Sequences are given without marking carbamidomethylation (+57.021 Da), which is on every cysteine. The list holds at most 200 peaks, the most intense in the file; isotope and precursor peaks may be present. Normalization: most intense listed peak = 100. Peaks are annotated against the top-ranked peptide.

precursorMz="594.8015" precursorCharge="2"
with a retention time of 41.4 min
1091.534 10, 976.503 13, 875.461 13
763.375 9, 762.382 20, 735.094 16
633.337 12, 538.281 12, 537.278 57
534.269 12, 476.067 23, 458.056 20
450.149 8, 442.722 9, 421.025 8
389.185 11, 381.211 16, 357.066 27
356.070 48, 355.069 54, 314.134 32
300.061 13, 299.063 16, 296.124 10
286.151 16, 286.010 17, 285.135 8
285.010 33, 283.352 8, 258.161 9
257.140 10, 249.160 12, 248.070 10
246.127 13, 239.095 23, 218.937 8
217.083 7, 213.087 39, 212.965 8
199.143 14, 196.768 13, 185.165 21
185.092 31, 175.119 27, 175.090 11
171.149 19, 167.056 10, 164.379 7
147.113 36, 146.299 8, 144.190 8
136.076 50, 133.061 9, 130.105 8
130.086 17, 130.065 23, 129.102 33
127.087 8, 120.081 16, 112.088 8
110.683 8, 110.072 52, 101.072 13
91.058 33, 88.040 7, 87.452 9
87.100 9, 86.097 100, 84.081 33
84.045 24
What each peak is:
mz,ion
147.113,y1 +K
534.269,y4 +QQM
633.337,y5 +V
762.382,y6 +E
875.461,y7 +I
976.503,y8 +T
1091.534,y9 +D
213.087,b2 +PD
314.134,b3 +T
129.102,y1-H2O
130.086,y1-NH3
389.185,y3-NH3
296.124,b3-H2O
185.092,a2
84.045,imm E-H2O
84.081,imm K-NH3
86.097,imm L/I
88.040,imm D
101.072,imm Q
87.100,imm L/I isotope
130.105,y1-H2O isotope
Possible sequences:
1) PDTIEVQQMK [99%]
Modified residues: none
Chemical formula: C50H85N13O18S
Theoretical neutral mass: 1187.5856 Da
Matched intensity: 36%
Backbone bonds with an ion: 7 of 9
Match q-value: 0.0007
Order taken from the database: Q7-M9

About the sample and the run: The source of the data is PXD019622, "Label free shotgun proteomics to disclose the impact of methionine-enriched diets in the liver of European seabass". The sample under study is from Dicentrarchus labrax. Sample details: material: liver; time: 85 days of feeding. Digestion of the proteins employed trypsin. Recorded on Q Exactive.